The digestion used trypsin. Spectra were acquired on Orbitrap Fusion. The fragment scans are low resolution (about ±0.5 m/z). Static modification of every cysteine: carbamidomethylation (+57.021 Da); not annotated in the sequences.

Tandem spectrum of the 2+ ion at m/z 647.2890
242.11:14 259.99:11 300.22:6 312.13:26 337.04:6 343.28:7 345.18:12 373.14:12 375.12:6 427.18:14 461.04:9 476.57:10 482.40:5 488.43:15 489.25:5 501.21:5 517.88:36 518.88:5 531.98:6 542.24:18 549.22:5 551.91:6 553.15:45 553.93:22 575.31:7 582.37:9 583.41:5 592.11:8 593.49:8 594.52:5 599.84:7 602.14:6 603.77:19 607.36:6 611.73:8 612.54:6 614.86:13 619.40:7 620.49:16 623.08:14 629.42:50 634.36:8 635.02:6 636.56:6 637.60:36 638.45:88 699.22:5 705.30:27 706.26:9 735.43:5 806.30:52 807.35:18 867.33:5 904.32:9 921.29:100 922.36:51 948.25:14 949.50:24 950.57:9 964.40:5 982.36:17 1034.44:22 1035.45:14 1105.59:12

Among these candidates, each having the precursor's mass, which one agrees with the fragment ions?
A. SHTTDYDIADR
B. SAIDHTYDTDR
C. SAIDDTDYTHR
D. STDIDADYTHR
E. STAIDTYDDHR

E. In terms of matched b and y ions, the counts are 5 for A, 1 for B, 3 for C, 6 for D and 17 for E.

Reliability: 99%
Peak identities:
ion	m/z
b3-H2O	242.11
b3	259.99
y2	312.13
a4	345.18
b4	373.14
y3	427.18
y8 2+	517.88
y4	542.24
y9 2+	553.15
y10 2+	603.77
parent-H2O 2+	638.45
y5	705.30
y5 13C	706.26
y6	806.30
y6 13C	807.35
b8	867.33
y7-NH3	904.32
y7	921.29
y7 13C	922.36
b9-H2O	964.40
b9	982.36
y8	1034.44
y8 13C	1035.45
y9	1105.59